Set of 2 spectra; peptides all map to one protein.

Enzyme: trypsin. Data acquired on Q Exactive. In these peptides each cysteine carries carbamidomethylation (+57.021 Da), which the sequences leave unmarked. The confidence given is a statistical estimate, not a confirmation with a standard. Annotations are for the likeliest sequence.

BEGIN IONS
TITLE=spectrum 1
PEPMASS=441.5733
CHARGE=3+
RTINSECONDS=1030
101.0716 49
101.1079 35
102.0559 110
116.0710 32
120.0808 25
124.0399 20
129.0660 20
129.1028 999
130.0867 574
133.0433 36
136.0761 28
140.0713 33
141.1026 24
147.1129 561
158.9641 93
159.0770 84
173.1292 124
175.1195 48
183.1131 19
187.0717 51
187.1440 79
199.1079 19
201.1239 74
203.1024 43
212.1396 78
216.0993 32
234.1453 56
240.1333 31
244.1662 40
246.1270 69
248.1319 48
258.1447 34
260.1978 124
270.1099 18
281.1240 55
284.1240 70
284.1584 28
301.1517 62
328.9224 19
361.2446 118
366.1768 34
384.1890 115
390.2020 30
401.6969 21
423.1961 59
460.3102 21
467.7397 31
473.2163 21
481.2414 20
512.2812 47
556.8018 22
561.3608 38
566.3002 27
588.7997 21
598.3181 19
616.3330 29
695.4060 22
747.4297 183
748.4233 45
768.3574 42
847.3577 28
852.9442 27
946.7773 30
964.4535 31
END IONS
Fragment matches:
m/z 147.1129: y1 +K
m/z 260.1978: y2 +I
m/z 361.2446: y3 +T
m/z 460.3102: y4 +V
m/z 561.3608: y5 +T
m/z 747.4297: y7 +GE
m/z 301.1517: b3 +KGD
m/z 588.7997: b11(2+)
m/z 129.1028: y1-H2O
m/z 130.0867: y1-NH3
m/z 284.1240: b3-NH3
m/z 384.1890: b4-CH4SO
m/z 512.2812: b5-CH4SO
m/z 423.1961: b8-H2O(2+)
m/z 473.2163: b9-NH3(2+)
m/z 101.1079: a1
m/z 102.0559: immonium E
Best candidate: KGDM[Oxidation]KGETVTIK
Confidence: confident

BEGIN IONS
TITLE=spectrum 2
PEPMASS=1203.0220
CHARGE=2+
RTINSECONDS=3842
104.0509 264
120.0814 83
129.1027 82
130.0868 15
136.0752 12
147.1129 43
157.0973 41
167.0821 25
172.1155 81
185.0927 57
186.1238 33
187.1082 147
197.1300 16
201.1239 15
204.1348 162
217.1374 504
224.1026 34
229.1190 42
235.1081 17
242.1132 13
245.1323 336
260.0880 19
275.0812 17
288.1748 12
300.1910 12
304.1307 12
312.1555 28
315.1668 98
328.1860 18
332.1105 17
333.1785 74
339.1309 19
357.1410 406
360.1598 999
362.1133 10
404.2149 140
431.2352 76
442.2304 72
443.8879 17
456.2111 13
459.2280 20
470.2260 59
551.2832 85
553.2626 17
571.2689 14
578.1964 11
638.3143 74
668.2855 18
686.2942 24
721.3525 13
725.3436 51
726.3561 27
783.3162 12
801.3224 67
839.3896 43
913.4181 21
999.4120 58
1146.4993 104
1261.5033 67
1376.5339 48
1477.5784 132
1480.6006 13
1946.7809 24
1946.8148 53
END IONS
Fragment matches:
m/z 147.1129: y1 +K
m/z 204.1348: y2 +G
m/z 333.1785: y3 +E
m/z 404.2149: y4 +A
m/z 551.2832: y5 +F
m/z 638.3143: y6 +S
m/z 725.3436: y7 +S
m/z 839.3896: y8 +N
m/z 999.4120: y9 +C
m/z 1146.4993: y10 +F
m/z 1376.5339: y12 +DD
m/z 1477.5784: y13 +T
m/z 1946.8148: y18
m/z 245.1323: b2 +ML
m/z 360.1598: b3 +D
m/z 459.2280: b4 +V
m/z 129.1027: y1-H2O
m/z 130.0868: y1-NH3
m/z 186.1238: y2-H2O
m/z 187.1082: y2-NH3
m/z 315.1668: y3-H2O
m/z 217.1374: a2
m/z 431.2352: a4
m/z 157.0973: internal-PS-CO
m/z 167.0821: internal-PS-H2O
m/z 185.0927: internal-PS
m/z 197.1300: internal-VP
m/z 201.1239: internal-LD-CO
m/z 224.1026: internal-PSG-H2O
m/z 229.1190: internal-LD
m/z 235.1081: internal-SF
m/z 242.1132: internal-PSG
m/z 260.0880: internal-SGD
m/z 275.0812: internal-CN
m/z 312.1555: internal-DVP
m/z 328.1860: internal-LDV
m/z 332.1105: internal-TDD
m/z 357.1410: internal-PSGD
m/z 362.1133: internal-CNS
m/z 470.2260: internal-PSGDI
m/z 571.2689: internal-PSGDIT
m/z 104.0509: immonium M
m/z 120.0814: immonium F
Best candidate: MLDVPSGDITDDFCNSSFAEGK
Confidence: confident

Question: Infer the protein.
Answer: Maltodextrin-binding protein (HMPREF9195_02129, A0AA87NKD9, Treponema medium).

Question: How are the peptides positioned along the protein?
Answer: KGDMKGETVTIK (30-41), MLDVPSGDITDDFCNSSFAEGK (237-258).

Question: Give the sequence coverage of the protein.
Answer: The peptides cover 34 of the 405 residues, i.e. 8%.